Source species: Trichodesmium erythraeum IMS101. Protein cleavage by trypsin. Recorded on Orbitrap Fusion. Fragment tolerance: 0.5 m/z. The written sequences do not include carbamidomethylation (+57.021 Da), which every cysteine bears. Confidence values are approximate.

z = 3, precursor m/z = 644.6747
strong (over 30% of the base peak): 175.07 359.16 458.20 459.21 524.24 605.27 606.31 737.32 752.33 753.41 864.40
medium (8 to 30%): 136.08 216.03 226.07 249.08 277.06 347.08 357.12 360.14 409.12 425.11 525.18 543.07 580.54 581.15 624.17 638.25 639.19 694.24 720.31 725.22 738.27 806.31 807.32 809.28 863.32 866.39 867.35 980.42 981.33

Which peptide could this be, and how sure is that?
LSSHVNVSQNNFFVALR
P(correct): 99%
Competing matches: none close

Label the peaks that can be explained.
y1 175.07, y3 359.16, b4 425.11, y4 458.20, y4 M+1 459.21, b5 524.24, y5 605.27, b6 638.25, b7-NH3 720.31, b7 737.32, b7 M+1 738.27, y6 752.33, y6 M+1 753.41, b8-H2O 806.31, b8-NH3 807.32, y7 866.39, y8 980.42